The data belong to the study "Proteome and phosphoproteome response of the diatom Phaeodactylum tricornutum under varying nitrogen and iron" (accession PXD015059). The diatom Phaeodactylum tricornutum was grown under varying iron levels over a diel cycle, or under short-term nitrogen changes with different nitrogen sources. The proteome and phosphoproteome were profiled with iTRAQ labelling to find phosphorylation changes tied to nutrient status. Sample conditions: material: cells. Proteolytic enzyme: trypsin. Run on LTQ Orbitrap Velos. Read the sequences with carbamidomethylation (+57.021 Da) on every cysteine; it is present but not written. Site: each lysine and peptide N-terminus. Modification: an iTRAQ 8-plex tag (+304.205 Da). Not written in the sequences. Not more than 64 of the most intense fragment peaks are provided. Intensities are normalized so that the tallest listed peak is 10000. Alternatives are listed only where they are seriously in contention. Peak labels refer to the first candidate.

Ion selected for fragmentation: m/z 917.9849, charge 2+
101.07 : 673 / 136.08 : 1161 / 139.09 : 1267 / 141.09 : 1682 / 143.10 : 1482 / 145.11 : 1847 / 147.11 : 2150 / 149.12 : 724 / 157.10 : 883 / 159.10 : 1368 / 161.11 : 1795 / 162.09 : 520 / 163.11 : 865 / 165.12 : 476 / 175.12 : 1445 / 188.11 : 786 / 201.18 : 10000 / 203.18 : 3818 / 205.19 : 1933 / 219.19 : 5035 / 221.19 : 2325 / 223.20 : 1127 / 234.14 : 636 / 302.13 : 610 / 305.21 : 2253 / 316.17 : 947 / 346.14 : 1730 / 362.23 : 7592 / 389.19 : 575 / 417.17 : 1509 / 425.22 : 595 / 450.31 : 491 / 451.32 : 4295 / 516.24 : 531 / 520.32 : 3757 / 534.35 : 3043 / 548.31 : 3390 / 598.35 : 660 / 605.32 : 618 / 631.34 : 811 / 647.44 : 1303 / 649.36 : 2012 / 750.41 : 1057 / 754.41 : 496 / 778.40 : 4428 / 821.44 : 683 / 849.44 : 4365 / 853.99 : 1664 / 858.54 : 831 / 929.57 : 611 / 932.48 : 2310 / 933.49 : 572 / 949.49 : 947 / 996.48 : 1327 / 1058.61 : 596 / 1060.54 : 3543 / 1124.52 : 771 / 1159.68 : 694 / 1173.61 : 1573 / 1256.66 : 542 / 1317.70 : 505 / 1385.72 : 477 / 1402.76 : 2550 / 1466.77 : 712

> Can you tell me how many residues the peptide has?
10 amino acid residues.

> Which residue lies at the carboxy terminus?
The residue is lysine (K).

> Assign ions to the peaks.
* 451.32 = y1 +K
* 598.35 = y2 +M(+15.99)
* 362.23 = b1 +G
* 548.31 = b2 +W
* 649.36 = b3 +T
* 778.40 = b4 +E
* 849.44 = b5 +A
* 996.48 = b6 +M(+15.99)
* 1124.52 = b7 +Q
* 534.35 = y2-CH4SO
* 647.44 = y3-CH4SO
* 631.34 = b3-H2O
* 932.48 = b6-CH4SO
* 1060.54 = b7-CH4SO
* 1173.61 = b8-CH4SO
* 520.32 = a2
* 750.41 = a4
* 821.44 = a5
* 302.13 = TEA internal
* 417.17 = WTE internal
* 101.07 = Q immonium
* 305.21 = whole tag

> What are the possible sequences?
GWTEAM(+15.99)QLM(+15.99)K
Match probability: 99%

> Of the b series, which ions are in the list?
b1, b2, b3, b4, b5, b6 and b7.